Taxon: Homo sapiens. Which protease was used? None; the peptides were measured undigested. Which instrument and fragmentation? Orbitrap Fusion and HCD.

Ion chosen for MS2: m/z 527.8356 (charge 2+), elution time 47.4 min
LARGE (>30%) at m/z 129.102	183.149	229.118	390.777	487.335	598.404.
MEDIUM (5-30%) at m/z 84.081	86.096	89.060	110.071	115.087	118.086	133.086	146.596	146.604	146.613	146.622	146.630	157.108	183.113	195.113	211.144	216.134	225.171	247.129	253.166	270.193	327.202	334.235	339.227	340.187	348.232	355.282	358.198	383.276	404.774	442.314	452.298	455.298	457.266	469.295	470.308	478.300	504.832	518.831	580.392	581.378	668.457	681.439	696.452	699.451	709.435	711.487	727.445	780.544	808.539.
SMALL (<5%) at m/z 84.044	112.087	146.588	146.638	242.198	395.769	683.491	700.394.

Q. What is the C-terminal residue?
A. Valine, written V.

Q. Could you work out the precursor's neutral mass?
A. Computed: 1053.657 Da. Method: (m/z − 1.00728) × 2.

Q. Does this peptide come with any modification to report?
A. Nope.

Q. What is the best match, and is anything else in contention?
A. RILSKPIEV
Assignment confidence: very strong

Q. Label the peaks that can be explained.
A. [(118.086, "y1 +V"), (247.129, "y2 +E"), (457.266, "y4 +PI"), (270.193, "b2 +RI"), (383.276, "b3 +L"), (470.308, "b4 +S"), (598.404, "b5 +K"), (348.232, "b6++ +P"), (808.539, "b7 +I"), (404.774, "b7++"), (469.295, "b8++ +E"), (229.118, "y2-H2O"), (253.166, "b2-NH3"), (452.298, "b4-H2O"), (580.392, "b5-H2O"), (581.378, "b5-NH3"), (339.227, "b6-H2O++"), (395.769, "b7-H2O++"), (242.198, "a2"), (355.282, "a3"), (442.314, "a4"), (780.544, "a7"), (518.831, "prec-H2O++"), (340.187, "internal PIE"), (84.044, "imm E-H2O"), (84.081, "imm K-NH3"), (86.096, "imm L/I"), (112.087, "imm R-NH3")]

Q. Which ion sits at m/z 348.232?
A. The annotation at m/z 348.232 is b6++, which stands for the first 6 residues (RILSKP), charge 2+.

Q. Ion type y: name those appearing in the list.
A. y1, y2 and y4.